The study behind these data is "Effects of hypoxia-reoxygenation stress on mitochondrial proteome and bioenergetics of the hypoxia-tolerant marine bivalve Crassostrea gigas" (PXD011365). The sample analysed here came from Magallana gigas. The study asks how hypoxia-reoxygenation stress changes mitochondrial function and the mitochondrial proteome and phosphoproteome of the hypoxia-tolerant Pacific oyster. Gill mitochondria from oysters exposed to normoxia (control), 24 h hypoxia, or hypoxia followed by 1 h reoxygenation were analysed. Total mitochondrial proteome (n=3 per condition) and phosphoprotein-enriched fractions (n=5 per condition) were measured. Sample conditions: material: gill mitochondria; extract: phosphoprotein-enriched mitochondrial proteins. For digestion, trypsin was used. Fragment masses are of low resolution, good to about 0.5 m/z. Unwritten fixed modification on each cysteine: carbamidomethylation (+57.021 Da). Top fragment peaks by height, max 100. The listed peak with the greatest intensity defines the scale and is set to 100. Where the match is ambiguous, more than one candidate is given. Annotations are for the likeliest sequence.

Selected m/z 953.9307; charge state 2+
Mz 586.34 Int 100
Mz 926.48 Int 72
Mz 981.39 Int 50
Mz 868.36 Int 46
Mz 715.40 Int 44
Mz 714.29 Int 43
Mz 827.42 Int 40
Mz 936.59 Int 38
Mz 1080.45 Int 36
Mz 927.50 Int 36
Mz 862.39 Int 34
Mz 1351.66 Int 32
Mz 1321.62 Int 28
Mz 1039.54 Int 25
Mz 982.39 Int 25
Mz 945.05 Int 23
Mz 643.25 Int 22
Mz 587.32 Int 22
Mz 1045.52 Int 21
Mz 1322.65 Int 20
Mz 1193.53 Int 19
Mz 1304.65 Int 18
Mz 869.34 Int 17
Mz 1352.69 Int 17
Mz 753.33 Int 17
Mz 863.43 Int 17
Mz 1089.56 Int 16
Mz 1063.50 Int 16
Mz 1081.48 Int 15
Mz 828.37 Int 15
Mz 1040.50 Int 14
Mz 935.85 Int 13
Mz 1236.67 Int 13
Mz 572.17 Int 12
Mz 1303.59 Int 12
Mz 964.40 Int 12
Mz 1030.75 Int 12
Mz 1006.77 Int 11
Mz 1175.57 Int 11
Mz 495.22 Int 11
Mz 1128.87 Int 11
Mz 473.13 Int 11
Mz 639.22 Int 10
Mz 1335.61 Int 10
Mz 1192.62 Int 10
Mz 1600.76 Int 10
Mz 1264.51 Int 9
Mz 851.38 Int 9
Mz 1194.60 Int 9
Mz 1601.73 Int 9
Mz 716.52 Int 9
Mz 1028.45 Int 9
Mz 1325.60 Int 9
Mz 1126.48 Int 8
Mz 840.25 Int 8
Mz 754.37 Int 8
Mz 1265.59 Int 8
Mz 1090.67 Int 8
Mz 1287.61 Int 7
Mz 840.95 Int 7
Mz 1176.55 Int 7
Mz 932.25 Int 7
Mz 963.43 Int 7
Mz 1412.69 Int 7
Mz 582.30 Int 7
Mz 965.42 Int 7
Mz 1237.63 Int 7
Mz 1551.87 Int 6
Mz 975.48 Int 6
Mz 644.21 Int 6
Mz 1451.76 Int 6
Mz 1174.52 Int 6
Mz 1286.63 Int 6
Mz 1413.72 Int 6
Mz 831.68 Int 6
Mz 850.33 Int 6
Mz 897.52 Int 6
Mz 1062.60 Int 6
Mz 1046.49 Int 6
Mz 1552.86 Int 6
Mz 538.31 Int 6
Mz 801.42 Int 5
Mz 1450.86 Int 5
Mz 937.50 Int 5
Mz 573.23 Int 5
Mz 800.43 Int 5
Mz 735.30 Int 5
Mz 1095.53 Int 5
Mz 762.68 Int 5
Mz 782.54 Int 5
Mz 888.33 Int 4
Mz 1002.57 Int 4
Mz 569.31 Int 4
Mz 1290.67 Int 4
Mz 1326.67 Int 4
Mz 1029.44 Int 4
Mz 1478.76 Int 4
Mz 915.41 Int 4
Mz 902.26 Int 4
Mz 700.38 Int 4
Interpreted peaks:
495.22 y4
582.30 y5 +S
639.22 y6 +G
753.33 y7 +N
868.36 y8 +D
981.39 y9 +I
1080.45 y10 +V
1193.53 y11 +L
1264.51 y12 +A
1335.61 y13 +A
473.13 b4
572.17 b5 +V
643.25 b6 +A
714.29 b7 +A
827.42 b8 +L
926.48 b9 +V
1039.54 b10 +I
1325.60 b13 +DNG
1412.69 b14 +S
1600.76 b16 +GM
735.30 y7-H2O
850.33 y8-H2O
851.38 y8-NH3
963.43 y9-H2O
964.40 y9-NH3
1063.50 y10-NH3
1175.57 y11-H2O
1451.76 b15-H2O
945.05 precursor-H2O++
573.23 b5 isotope
644.21 b6 isotope
754.37 y7 isotope
828.37 b8 isotope
869.34 y8 isotope
927.50 b9 isotope
965.42 y9-NH3 isotope
982.39 y9 isotope
1040.50 b10 isotope
1081.48 y10 isotope
1194.60 y11 isotope
1265.59 y12 isotope
1326.67 b13 isotope
1413.72 b14 isotope
1601.73 b16 isotope
Putative peptide: (ac)-GEEDVAALVIDNGSGMCK
ID confidence: very strong
Elemental formula: C77H127N21O31S2
Explained intensity: 51%
Bonds covered: 12 of 17
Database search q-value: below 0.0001
Neutral mass: 1905.847 Da